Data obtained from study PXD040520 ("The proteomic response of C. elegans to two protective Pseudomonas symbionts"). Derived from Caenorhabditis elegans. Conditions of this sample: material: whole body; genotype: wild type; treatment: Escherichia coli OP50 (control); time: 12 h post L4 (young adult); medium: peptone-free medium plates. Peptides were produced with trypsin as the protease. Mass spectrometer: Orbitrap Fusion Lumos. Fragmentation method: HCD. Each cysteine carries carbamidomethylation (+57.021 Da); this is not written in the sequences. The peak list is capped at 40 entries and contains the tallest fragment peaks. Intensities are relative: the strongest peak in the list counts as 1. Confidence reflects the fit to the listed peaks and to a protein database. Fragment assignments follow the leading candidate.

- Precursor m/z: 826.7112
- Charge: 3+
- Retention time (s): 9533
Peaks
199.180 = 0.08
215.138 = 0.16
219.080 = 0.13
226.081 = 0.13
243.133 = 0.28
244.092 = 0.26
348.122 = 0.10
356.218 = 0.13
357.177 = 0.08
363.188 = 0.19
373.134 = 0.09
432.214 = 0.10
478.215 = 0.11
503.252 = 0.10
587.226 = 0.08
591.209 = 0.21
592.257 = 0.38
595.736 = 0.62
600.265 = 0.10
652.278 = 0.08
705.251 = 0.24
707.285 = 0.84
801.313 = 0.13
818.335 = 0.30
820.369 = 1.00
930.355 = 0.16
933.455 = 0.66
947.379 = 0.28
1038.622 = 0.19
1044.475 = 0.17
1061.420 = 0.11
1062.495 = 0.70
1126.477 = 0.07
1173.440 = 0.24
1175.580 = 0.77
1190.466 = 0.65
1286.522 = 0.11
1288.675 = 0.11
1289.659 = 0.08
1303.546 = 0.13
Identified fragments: 363.188 y3 +SEK, 478.215 y4 +D, 592.257 y5 +N, 707.285 y6 +D, 820.369 y7 +L, 933.455 y8 +I, 1062.495 y9 +E, 1175.580 y10 +L, 1288.675 y11 +I, 219.080 b2 +M[Oxidation]A, 348.122 b3 +E, 591.209 b5 +NE, 705.251 b6 +N, 818.335 b7 +L, 947.379 b8 +E, 1061.420 b9 +N, 1190.466 b10 +E, 1303.546 b11 +I, 801.313 b7-NH3, 930.355 b8-NH3, 1173.440 b10-NH3, 1286.522 b11-NH3, 215.138 int. LE-CO, 226.081 int. EN-H2O, 243.133 int. LE, 244.092 int. EN, 356.218 int. EIL, 357.177 int. ENL, 373.134 int. ENE
First choice: M[Oxidation]AENENLENEILEILDNDSEK
How sure: almost certain, 99%
Mods: oxidation on M1; Molecular formula: C101H164N26O44S; Precursor error: +0.1 ppm; Share of listed intensity explained: 84%; Cleavages seen: 16 of 20; Source protein: Nucleolar protein 56 (nol-56, Q21276); Location: 226-246; Taxon: Caenorhabditis elegans